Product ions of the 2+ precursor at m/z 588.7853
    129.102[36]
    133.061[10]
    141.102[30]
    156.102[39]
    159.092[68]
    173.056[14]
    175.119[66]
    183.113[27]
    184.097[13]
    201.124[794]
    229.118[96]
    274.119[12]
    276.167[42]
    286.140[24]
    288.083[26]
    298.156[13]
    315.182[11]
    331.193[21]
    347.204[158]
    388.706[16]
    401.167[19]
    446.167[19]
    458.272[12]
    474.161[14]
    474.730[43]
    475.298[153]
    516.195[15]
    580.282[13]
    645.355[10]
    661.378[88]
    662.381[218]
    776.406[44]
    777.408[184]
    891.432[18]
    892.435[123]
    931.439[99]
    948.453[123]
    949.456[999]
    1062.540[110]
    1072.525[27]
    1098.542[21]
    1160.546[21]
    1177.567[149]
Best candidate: DIGDDWKATR
Match probability: 99%
Theoretical neutral mass: 1175.5571 Da; Backbone bonds with an ion: 8 of 9; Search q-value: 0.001; Protein: Avidin (AVD, P02701); Protein's organism: Gallus gallus; Measured neutral mass: 1175.556 Da
What each peak is: y(1) = 175.119, y(2) = 276.167, y(3) = 347.204, y(4) = 475.298, y(5) = 661.378, y(5)²⁺ = 331.193, y(6) = 776.406, y(6)²⁺ = 388.706, y(7) = 891.432, y(8) = 948.453, y(8)²⁺ = 474.730, b(2) = 229.118, b(3) = 286.140, b(4) = 401.167, b(5) = 516.195, y(4)-NH3 = 458.272, a(2) = 201.124, int GD = 173.056, int GDD = 288.083, int WK = 315.182, int GDDW = 474.161, immonium W = 159.092

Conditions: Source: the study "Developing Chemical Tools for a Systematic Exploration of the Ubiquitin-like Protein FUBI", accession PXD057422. The material is from Homo sapiens. Conditions of this sample: strain: HEK293T; material: cell lysate pulldown; extract: neutravidin affinity pulldown. Enzyme used for proteolysis: trypsin. Analysis was carried out on Orbitrap Exploris 480. Fragments with a clear isotope pattern were recalculated as singly charged ions.